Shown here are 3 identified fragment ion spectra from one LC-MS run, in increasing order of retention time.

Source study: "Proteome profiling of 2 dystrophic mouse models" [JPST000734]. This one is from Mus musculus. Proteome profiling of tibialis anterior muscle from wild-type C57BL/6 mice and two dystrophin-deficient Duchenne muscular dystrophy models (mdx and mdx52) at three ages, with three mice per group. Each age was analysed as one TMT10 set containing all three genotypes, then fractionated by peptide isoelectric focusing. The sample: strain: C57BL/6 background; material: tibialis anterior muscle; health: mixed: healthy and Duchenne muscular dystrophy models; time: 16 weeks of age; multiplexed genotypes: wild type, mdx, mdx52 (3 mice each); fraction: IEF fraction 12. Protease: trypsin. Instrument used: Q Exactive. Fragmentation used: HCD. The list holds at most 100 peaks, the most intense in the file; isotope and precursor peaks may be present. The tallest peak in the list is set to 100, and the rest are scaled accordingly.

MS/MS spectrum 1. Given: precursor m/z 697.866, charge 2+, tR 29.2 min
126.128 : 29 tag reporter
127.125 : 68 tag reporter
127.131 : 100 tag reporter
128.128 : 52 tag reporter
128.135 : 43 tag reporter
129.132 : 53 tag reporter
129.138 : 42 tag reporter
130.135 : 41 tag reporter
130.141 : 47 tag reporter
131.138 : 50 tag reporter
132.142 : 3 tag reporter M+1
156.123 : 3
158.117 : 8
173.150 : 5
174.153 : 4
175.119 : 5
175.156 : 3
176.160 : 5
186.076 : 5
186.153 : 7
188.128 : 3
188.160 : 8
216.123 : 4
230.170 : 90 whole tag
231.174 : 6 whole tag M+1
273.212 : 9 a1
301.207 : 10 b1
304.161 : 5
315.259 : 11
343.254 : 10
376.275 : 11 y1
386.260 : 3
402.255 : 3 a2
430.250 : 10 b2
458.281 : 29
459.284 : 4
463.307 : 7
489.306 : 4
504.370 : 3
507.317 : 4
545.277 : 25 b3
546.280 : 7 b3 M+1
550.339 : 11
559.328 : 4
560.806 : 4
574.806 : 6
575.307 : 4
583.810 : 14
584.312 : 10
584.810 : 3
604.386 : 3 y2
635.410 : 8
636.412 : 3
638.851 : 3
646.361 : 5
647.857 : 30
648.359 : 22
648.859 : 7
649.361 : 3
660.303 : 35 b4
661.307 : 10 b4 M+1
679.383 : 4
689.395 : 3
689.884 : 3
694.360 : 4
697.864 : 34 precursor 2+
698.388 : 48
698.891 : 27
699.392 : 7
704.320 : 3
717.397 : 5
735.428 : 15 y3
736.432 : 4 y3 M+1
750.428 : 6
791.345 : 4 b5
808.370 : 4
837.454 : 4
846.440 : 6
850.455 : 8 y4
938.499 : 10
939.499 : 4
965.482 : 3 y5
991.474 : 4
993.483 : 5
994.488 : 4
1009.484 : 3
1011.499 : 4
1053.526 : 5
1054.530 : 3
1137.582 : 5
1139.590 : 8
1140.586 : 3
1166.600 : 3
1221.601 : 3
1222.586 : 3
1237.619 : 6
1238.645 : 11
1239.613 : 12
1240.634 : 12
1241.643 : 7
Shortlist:
- (+229.16)-AEDDMK(+100.02)K(+229.16) [high, 90%]

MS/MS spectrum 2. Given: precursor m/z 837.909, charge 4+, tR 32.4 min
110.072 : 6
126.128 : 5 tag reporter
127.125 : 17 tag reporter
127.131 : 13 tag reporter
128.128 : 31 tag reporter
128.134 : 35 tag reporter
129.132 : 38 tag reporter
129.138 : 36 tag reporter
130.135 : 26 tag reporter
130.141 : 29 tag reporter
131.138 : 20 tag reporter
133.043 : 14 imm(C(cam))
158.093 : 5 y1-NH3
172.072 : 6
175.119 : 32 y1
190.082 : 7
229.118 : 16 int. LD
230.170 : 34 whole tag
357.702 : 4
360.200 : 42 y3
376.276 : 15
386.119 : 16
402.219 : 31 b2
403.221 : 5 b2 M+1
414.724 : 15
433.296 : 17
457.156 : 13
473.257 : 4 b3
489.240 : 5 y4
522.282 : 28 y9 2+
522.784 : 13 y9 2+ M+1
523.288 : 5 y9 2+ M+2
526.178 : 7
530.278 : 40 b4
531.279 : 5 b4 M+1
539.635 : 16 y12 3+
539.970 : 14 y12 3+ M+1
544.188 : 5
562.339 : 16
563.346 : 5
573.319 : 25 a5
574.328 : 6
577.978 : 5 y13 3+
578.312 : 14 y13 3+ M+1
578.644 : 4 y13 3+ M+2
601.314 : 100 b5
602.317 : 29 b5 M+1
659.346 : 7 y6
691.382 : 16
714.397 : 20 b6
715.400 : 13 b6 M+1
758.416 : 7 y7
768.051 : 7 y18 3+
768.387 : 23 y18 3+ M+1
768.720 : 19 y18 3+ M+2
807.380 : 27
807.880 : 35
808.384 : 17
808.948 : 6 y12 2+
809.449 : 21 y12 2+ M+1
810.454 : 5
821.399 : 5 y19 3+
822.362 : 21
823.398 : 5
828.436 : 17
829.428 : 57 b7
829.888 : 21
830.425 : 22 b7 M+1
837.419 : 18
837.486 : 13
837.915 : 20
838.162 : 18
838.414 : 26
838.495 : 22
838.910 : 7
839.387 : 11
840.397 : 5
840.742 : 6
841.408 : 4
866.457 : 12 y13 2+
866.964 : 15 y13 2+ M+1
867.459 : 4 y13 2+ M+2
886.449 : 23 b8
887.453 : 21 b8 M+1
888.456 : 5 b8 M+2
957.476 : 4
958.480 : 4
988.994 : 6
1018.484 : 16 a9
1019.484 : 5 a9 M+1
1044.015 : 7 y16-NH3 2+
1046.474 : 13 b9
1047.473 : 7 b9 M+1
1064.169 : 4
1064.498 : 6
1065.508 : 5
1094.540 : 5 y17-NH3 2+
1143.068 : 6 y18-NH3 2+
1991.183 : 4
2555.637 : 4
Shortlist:
- (+229.16)-GDAGALDGC(+57.02)PTQEDDTK(+229.16)DREVAVEGQR via the M+1 peak [very high, 98%]

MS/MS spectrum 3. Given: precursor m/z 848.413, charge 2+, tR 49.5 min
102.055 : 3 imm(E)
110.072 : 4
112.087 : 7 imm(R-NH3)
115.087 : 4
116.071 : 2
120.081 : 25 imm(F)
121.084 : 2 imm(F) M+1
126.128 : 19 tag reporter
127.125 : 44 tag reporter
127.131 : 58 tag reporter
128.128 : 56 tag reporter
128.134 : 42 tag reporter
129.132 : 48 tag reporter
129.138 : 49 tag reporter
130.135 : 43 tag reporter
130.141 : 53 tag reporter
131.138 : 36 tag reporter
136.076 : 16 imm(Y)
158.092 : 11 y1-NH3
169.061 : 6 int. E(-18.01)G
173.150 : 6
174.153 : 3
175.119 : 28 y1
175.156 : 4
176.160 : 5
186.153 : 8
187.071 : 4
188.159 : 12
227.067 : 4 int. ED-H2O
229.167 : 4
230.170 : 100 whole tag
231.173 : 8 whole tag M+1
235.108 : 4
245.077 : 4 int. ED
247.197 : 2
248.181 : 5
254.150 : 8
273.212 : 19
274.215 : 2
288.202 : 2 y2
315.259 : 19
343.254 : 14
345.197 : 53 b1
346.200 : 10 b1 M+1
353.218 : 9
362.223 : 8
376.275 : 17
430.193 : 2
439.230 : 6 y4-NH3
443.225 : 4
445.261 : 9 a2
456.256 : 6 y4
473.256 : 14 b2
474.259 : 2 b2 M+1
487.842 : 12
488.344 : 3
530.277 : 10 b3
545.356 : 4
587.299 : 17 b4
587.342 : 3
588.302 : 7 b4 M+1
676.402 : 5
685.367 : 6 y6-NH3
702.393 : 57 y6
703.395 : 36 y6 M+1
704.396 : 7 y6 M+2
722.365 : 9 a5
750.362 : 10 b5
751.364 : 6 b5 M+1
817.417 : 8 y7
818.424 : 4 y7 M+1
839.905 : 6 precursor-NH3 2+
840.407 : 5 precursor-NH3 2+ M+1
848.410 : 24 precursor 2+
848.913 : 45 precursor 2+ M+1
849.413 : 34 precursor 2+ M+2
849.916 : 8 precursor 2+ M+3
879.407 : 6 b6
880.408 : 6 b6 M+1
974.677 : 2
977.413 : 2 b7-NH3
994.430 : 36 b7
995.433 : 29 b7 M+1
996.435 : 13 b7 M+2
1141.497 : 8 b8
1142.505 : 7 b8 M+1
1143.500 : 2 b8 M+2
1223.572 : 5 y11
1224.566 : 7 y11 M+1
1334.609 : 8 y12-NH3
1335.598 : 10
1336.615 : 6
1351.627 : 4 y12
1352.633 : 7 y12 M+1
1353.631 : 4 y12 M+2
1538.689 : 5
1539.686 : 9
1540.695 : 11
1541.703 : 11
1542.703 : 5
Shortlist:
- (+229.16)-DQGGYEDFVE(-18.01)GLR [high, 85%]